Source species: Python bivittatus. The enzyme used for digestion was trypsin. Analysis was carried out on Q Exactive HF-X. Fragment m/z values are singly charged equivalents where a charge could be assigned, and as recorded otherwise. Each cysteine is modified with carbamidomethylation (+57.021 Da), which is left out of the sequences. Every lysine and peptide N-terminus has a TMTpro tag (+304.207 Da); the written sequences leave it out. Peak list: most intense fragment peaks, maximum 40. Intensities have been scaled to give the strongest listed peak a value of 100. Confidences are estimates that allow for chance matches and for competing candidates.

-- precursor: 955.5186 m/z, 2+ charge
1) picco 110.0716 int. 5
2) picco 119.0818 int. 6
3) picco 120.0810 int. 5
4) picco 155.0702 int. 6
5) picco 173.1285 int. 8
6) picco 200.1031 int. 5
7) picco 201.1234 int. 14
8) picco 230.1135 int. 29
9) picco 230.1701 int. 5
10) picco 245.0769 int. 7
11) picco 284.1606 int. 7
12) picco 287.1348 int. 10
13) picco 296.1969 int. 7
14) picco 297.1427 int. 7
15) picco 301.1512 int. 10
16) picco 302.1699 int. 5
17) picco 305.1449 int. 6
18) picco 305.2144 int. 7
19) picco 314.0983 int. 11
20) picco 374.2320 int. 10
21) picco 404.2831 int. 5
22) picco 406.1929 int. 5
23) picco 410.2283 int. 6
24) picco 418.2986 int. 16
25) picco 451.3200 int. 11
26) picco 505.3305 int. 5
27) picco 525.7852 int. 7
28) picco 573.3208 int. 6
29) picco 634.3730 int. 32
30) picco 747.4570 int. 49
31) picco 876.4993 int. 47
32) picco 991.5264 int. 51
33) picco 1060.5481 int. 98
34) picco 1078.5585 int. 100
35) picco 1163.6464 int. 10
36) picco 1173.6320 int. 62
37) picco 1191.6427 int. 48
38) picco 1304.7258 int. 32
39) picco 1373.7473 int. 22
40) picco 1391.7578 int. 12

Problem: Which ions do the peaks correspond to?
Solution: [(305.1449, "y3"), (406.1929, "y4"), (418.2986, "b1"), (505.3305, "b2"), (634.3730, "b3"), (747.4570, "b4"), (876.4993, "b5"), (991.5264, "b6"), (1078.5585, "b7"), (1191.6427, "b8"), (1304.7258, "b9"), (1391.7578, "b10"), (287.1348, "y3-H2O"), (1060.5481, "b7-H2O"), (1173.6320, "b8-H2O"), (1373.7473, "b10-H2O"), (1163.6464, "a8"), (173.1285, "internal SI-CO"), (200.1031, "internal QA"), (201.1234, "internal SI"), (230.1135, "internal TQ"), (245.0769, "internal ED"), (284.1606, "internal SLT-H2O"), (301.1512, "internal TQA"), (302.1699, "internal SLT"), (305.2144, "whole tag")]

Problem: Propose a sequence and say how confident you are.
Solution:
* LSEIEDSIISLTQAS 99%

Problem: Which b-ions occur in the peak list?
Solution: b1, b2, b3, b4, b5, b6, b7, b8, b9 and b10.

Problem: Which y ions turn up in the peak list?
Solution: y3 and y4.